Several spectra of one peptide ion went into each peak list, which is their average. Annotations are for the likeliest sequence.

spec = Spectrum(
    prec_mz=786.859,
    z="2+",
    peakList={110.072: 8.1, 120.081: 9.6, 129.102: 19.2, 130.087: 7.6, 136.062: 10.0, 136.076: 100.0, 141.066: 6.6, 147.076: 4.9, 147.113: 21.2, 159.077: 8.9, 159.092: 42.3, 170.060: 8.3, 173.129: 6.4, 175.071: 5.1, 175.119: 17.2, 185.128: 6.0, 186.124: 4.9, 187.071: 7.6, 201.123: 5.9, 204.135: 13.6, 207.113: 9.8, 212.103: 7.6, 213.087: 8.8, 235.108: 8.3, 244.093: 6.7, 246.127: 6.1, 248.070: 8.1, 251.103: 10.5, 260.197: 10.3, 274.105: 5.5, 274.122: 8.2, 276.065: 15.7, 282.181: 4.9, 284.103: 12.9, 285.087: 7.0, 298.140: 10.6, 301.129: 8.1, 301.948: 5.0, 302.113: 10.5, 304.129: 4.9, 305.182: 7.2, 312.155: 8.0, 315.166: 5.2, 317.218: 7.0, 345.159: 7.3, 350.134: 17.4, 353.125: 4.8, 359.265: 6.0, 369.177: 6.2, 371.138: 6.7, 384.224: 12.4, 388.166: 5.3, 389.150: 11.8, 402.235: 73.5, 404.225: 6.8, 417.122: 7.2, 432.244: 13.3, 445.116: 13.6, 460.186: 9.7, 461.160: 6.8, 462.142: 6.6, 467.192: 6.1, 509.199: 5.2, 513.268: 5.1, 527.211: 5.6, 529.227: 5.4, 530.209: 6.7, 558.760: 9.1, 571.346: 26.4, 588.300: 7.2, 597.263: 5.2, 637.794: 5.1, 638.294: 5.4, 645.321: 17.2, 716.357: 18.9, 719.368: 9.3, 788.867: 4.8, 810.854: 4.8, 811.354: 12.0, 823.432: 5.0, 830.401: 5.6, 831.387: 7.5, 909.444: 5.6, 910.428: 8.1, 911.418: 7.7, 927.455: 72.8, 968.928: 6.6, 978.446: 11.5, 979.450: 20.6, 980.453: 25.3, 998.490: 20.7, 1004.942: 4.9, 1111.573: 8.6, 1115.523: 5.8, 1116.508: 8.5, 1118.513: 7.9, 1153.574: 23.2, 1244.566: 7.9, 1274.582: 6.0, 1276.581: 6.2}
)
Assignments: 129.102 = y(1)-18, 130.087 = y(1)-17, 147.113 = y(1), 159.092 = imm. W, 186.124 = y(2)-18, 204.135 = y(2), 244.093 = internal GGE, 274.122 = a(2), 282.181 = internal LAP, 284.103 = b(2)-18, 285.087 = b(2)-17, 302.113 = b(2), 305.182 = y(3), 345.159 = internal C[+57.0215]LA, 384.224 = y(4)-18, 389.150 = internal N[+0.9840]C[+57.0215]L, 402.235 = y(4), 445.116 = b(3)-17, 460.186 = internal N[+0.9840]C[+57.0215]LA, 462.142 = b(3), 513.268 = y(5)-18, 588.300 = y(6), 645.321 = y(7), 716.357 = y(8), 830.401 = y(9), 909.444 = y(10)-18, 910.428 = y(10)-17, 911.418 = y(10)-17 isotope, 927.455 = y(10), 998.490 = y(11), 1111.573 = y(12)
Best hit: WN[+0.9840]C[+57.0215]LAPNAGGEPTGK
Reliability: 99%
Elemental formula: C67H101N19O23S
Theoretical neutral mass: 1571.7038 Da
Bonds covered: 12 of 14
Source protein: Superoxide dismutase [Fe] (sodB, P0AGD3)
Residues: 78-92
Stretches of unproven order: W1-N2, G10-E11

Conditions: Source organism: Escherichia coli. Tandem mass spectra were obtained by HCD.